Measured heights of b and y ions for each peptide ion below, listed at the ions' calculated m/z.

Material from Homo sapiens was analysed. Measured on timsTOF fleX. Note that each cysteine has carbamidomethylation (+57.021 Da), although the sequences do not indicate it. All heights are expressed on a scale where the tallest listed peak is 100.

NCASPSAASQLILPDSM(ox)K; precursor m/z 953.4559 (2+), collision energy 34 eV
593.260	100	y5
706.344	42	y6
819.428	49	y7
932.512	38	y8
974.400	10	b10
1147.603	15	y10
1200.568	47	b12
1313.652	45	b13
1473.762	86	y14

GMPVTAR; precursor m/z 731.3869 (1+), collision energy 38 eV
347.204	68	y3
385.190	100	b4
446.272	92	y4
486.238	68	b5
543.325	52	y5

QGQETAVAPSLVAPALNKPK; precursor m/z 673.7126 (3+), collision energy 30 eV
314.146	14	b3
372.261	7	y3
384.242	54	y7++
419.761	38	y8++
443.188	28	b4
469.295	21	y9++
486.303	13	y4
525.837	33	y10++
544.236	35	b5
599.388	12	y5
615.273	28	b6
617.880	54	y12++
653.398	58	y13++
670.425	9	y6
702.932	32	y14++
714.342	33	b7
738.451	30	y15++
767.477	100	y7
785.379	26	b8
788.975	51	y16++
838.515	14	y8
853.496	21	y17++
882.432	18	b9
917.525	33	y18++
937.583	50	y9
946.036	16	y19++
969.464	22	b10
1050.667	12	y10
1082.548	13	b11
1137.699	10	y11
1181.616	8	b12
1234.752	15	y12
1252.653	12	b13

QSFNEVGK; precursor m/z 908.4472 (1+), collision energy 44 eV
204.134	100	y2
432.245	35	y4
606.252	61	b5
693.357	19	y6
705.320	43	b6
762.342	11	b7
780.389	42	y7

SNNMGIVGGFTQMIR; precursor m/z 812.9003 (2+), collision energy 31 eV
504.187	97	b5
547.302	100	y4
617.271	56	b6
716.340	75	b7
852.440	55	y7
909.461	81	y8
1008.530	70	y9
1121.614	34	y10
1178.635	47	y11
1423.719	17	y13